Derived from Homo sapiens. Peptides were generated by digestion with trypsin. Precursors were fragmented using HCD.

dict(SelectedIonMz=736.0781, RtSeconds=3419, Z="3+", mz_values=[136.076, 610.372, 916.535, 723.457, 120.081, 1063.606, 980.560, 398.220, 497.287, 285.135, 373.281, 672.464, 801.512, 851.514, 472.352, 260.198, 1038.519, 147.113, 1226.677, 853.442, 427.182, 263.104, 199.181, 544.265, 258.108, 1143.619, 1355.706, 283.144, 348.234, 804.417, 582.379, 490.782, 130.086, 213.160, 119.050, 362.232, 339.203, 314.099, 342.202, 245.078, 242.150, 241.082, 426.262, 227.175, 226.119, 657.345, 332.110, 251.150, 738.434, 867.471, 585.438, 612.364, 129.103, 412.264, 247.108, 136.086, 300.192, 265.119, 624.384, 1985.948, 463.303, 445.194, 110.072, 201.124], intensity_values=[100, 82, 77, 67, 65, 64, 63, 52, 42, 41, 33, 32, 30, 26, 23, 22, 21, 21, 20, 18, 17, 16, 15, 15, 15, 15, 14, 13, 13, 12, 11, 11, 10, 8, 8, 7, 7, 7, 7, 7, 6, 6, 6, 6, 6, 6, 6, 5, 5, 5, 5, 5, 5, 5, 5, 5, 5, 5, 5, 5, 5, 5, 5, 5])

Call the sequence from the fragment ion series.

In neutral form, the 3+ precursor at m/z 736.0781 has a mass of 2205.212 Da.

From the C-terminus, the y series, with water plus one proton (19.018) as its origin:
y1 147.113: +128.095 = K
y2 260.198: +113.085 = L/I
y3 373.281: +113.083 = L/I
y4 472.352: +99.071 = V
y5 585.438: +113.086 = L/I
y6 672.464: +87.026 = S
y7 801.512: +129.048 = E
y8 916.535: +115.023 = D
y9 1063.606: +147.071 = F
y10 1226.677: +163.071 = Y
y11 1355.706: +129.029 = E
What remains between the final y ion and the whole peptide (MH+)? 850.51 = a gap (residues unknown)

b ladder from the N-terminus, baseline proton = 1.007:
b2 285.135: +284.128 = a gap that fits F + H (order open)
b3 398.220: +113.085 = L/I
b4 497.287: +99.067 = V
b5 610.372: +113.085 = L/I
b6 723.457: +113.085 = L/I
b7 851.514: +128.057 = Q
b8 980.560: +129.046 = E
b9 1143.619: +163.059 = Y

The steps fix {284.128}LVLLQEYFDESLVLLK, where a mass stands for residues that they leave open. Leu and Ile weigh the same, so both are written L.

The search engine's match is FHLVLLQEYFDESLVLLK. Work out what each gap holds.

- FH: calculated 284.127, observed 284.128
Its calculated mass is 2205.209 Da, and the precursor gives 2205.212.

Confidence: 0.99
Assignments: Y immonium = 136.076; b5 = 610.372; y8 = 916.535; b6 = 723.457; F immonium = 120.081; y9 = 1063.606; b8 = 980.560; b3 = 398.220; b4 = 497.287; b2 = 285.135; y3 = 373.281; y6 = 672.464; y7 = 801.512; b7 = 851.514; y4 = 472.352; y2 = 260.198; y1 = 147.113; y10 = 1226.677; FD internal = 263.104; LL-CO internal = 199.181; QE internal = 258.108; b9 = 1143.619; y11 = 1355.706; a5 = 582.379; b8²⁺ = 490.782; y1-NH3 = 130.086; LV internal = 213.160; b6²⁺ = 362.232; DES-H2O internal = 314.099; DE internal = 245.078; LQ internal = 242.150; b7²⁺ = 426.262; LL internal = 227.175; DES internal = 332.110; HL internal = 251.150; y5 = 585.438; y1-H2O = 129.103; SLV internal = 300.192; HLVL internal = 463.303; DESL internal = 445.194; H immonium = 110.072; SL internal = 201.124